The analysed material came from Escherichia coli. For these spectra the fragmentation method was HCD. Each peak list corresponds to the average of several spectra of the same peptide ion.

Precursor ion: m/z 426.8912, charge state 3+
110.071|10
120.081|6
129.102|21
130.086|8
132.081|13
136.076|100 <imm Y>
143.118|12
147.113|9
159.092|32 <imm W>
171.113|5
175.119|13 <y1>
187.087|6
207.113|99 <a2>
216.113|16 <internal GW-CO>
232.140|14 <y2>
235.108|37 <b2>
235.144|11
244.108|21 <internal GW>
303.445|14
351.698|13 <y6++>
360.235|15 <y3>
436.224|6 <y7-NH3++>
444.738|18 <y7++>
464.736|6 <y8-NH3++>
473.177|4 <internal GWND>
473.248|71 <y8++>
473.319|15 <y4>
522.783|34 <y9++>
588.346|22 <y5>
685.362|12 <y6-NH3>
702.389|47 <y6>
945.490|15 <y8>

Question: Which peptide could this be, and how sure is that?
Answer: AYVGWNDIKGR
Posterior probability: 99%

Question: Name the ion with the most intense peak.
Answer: The identity of the m/z 136.076 peak is imm Y: the immonium ion of tyrosine.

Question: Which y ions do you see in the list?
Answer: y1, y2, y3, y4, y5, y6, y7, y8 and y9.

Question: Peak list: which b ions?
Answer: b2.

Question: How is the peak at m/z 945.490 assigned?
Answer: m/z 945.490: y8, the last 8 residues (GWNDIKGR), charge 1+.